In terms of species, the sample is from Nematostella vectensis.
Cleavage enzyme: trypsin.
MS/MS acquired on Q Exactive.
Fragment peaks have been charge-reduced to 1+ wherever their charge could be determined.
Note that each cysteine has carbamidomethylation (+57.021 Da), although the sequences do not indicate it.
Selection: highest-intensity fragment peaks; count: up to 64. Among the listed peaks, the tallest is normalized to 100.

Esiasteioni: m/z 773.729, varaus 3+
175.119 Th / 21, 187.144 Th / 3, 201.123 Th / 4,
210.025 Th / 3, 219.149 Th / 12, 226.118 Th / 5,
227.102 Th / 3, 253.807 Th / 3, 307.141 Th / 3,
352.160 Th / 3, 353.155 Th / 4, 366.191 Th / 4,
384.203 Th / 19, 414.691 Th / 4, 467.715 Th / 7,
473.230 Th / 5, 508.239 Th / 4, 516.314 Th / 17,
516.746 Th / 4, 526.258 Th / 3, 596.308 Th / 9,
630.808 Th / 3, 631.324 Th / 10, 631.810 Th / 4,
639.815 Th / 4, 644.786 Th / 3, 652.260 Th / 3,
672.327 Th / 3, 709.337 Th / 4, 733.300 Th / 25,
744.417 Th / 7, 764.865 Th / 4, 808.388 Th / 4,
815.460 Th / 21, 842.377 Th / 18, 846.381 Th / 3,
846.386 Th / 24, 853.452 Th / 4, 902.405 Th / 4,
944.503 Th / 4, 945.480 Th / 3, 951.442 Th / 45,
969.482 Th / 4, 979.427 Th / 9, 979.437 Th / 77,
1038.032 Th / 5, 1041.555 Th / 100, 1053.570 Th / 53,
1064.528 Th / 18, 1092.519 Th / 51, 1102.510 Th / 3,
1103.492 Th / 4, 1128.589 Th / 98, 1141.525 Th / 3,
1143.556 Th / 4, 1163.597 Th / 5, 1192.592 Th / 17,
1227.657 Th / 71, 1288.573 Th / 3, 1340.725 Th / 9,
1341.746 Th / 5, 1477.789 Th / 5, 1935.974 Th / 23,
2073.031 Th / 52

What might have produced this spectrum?
FVHSENQHLVSPEALDLLDR (prob. 99%)

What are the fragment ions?
mz,ion
1041.555,y9+
1128.589,y10+
979.437,b8+
1227.657,y11+
2073.031,y18+
1092.519,b9+
951.442,a8+
1935.974,y17+
175.119,y1+
815.460,y7+
384.203,b3+
842.377,b7+
1064.528,b19-NH3++
516.314,y4+
219.149,a2+
744.417,y6+
1477.789,y13+
944.503,y8+
639.815,b11++
366.191,b3-H2O+
630.808,b11-H2O++
227.102,internal PE

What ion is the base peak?
The peak at m/z 1041.555 belongs to y9+, i.e. the last 9 residues (PEALDLLDR), charge 1+.

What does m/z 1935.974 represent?
What appears at m/z 1935.974 is y17+, namely the last 17 residues (SENQHLVSPEALDLLDR), charge 1+.

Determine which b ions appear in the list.
b3, b7, b8, b9 and b11.